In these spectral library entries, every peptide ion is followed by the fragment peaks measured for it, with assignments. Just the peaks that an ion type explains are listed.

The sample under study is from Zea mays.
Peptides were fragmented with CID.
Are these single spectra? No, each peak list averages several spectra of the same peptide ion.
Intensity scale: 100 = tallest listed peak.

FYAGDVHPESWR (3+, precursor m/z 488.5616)
237.1292	3	int VH
244.0879	4	int AGD
283.1379	6	a2
311.1326	2	b2
314.1252	3	int PES
344.1654	1	y2-NH3
361.1934	1	y2
397.1816	2	y6-H2O^2
406.1890	8	y6^2
407.1494	4	int YAGD
409.1783	2	int GDVH
431.1957	3	y3-NH3
435.1891	4	b8-H2O^2
448.2228	9	y3
541.7466	4	y9^2
559.2500	2	y4-H2O
577.2642	19	y4
656.3054	4	y5-H2O
657.2901	9	y5-NH3
658.7926	5	y11^2
674.3149	100	y5
811.3731	21	y6
910.4445	5	y7
1025.4635	2	y8
1065.4581	1	y9-NH3
1082.4841	4	y9
1153.5308	2	y10
Estimated probability: 99%

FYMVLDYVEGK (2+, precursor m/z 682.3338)
283.1373	64	a2
311.1356	75	b2
333.1733	18	y3
432.2399	19	y4
442.1750	40	b3
541.2419	16	b4
595.2962	38	y5
710.3216	80	y6
823.4050	99	y7
922.4765	100	y8
1053.5165	87	y9
Estimated probability: 99%

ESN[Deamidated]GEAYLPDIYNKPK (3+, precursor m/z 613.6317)
302.0909	7	int N[Deamidated]GE
364.1427	8	int EAY
371.1123	10	b4-H2O
373.1287	11	int N[Deamidated]GEA
486.2945	12	y4
487.7606	49	y8^2
500.1540	24	b5-H2O
544.3033	16	y9^2
571.1912	19	b6-H2O
589.1996	14	b6
603.2678	9	int PDIYN
625.8337	9	y10^2
649.3580	26	y5
661.3512	13	y11^2
716.8642	6	y12-H2O^2
724.2649	9	a7
734.2518	10	b7-H2O
752.2624	21	b7
754.3812	7	y13^2
762.4401	24	y6
811.8921	11	y14^2
877.4655	25	y7
957.4907	7	y8-NH3
974.5167	100	y8
1087.5999	11	y9
Estimated probability: 99%